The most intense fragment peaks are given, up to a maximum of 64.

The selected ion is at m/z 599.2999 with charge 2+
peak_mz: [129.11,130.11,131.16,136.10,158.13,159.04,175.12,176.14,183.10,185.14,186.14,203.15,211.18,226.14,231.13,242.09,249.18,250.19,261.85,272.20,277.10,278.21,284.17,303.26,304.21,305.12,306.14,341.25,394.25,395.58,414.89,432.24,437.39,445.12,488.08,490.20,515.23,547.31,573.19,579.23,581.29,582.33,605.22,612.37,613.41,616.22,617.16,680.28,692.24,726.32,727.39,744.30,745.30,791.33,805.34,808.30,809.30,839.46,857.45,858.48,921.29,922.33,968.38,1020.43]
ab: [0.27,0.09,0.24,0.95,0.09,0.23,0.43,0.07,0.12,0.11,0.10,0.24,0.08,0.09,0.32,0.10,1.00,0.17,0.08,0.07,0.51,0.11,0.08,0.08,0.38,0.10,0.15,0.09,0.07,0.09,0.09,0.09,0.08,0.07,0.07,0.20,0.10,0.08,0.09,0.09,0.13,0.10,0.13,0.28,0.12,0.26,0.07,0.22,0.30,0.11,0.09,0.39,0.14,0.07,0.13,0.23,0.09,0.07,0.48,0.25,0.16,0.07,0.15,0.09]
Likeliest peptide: LYIQTM(ox)QER
Conf.: secure, 99%
Formula: C51H84N14O17S
Monoisotopic mass: 1196.5860 Da
Error: -0.6 ppm
Intensity explained: 37%
Source protein: Rho guanine nucleotide exchange factor 12 (Arhgef12, Q8R4H2)
Protein positions: 463-471
Protein's organism: Mus musculus
Neutral mass: 1196.585 Da
Residues whose order the peaks leave open: L1-Y2
Ion assignments:
136.10 Y immonium
175.12 y1
249.18 a2
277.10 b2
304.21 y2
432.24 y3
579.23 y4
680.28 y5
791.33 y6-NH3
808.30 y6
809.30 y6 M+1
921.29 y7
922.33 y7 M+1

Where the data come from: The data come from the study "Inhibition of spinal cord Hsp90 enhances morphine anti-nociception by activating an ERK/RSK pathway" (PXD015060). Sample origin: Mus musculus. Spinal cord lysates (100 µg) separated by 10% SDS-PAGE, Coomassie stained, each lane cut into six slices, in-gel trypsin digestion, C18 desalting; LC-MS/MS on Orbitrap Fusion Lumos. The sample: material: spinal cord lysate; extract: SDS-PAGE gel slice, in-gel trypsin digest. Mass spectrometer: Orbitrap Fusion Lumos. MS2 resolution: low (0.5 m/z tolerance).